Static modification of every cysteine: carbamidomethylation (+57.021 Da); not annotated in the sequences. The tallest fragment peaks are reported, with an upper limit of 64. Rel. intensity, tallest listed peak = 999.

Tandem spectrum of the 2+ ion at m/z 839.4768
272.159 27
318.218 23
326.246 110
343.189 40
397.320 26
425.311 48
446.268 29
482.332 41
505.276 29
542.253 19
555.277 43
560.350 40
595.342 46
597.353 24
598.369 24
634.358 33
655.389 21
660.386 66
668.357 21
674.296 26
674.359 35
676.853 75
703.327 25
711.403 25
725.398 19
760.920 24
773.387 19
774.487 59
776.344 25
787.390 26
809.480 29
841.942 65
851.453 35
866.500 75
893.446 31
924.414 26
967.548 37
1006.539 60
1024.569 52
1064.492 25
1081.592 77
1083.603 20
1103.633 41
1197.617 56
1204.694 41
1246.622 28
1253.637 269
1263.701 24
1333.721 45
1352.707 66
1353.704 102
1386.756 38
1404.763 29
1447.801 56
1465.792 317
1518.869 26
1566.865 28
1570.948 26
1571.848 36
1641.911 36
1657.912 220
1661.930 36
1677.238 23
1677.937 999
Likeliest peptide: LVLVGDGGTGK(hib)TTFVK, 90%
Monoisotopic mass: 1676.9349 Da
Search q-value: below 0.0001
Species: Mus musculus
Measured neutral mass: 1676.939 Da
Residues the ladder does not order: L1-V2, T12-K16
Ion assignments:
y5	595.342
y6	809.480
y7	866.500
y8	967.548
y9	1024.569
y10	1081.592
y12	1253.637
y13	1352.707
y13++	676.853
y14	1465.792
b3	326.246
b4	425.311
b5	482.332
b6	597.353
b8	711.403
b11	1083.603
b10-H2O	851.453
b13-H2O++	634.358
a4	397.320
prec	1677.937
y13 iso1	1353.704

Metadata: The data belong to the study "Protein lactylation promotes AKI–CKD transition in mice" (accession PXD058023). Organism of origin: Mus musculus. Recorded for this sample: material: kidney. Proteins were subjected to digestion with trypsin. Instrument of acquisition: timsTOF Pro. Fragment m/z values are singly charged equivalents where a charge could be assigned, and as recorded otherwise.